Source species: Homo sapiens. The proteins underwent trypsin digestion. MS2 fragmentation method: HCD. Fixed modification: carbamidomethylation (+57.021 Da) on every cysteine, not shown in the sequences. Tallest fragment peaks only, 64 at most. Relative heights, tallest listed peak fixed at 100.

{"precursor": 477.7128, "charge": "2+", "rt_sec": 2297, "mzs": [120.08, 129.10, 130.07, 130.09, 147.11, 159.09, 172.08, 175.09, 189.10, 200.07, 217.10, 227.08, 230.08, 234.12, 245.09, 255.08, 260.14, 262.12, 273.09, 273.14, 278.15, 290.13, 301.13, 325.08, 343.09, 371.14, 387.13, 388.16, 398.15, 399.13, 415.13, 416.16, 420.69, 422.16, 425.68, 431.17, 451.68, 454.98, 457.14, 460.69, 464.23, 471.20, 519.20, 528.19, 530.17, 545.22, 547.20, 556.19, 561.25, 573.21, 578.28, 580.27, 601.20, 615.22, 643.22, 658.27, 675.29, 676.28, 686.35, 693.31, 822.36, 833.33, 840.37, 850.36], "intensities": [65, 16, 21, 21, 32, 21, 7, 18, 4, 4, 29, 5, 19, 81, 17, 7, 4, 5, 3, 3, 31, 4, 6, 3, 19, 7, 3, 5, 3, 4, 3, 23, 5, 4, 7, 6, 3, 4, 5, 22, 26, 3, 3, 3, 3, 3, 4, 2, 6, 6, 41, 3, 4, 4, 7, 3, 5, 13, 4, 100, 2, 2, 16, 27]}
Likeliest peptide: NFN(deam)NWMK, confident
PTMs: deamidation on N3
Molecular formula: C43H59N11O12S
Error: +4.7 ppm
Share of listed intensity explained: 66%
From protein: mRNA cap guanine-N(7) methyltransferase (RNMT, O43148)
Assigned peaks: 120.08 [imm(F)] | 129.10 [y1-H2O] | 130.09 [y1-NH3] | 147.11 [y1] | 159.09 [imm(W)] | 230.08 [int. N(deam)N] | 234.12 [a2] | 245.09 [b2-NH3] | 260.14 [y2-H2O] | 262.12 [b2] | 273.14 [int. NW-CO] | 278.15 [y2] | 301.13 [int. NW] | 416.16 [int. N(deam)NW] | 420.69 [y6++] | 464.23 [y3] | 547.20 [int. N(deam)NWM] | 561.25 [y4-NH3] | 578.28 [y4] | 676.28 [y5-NH3] | 693.31 [y5] | 840.37 [y6]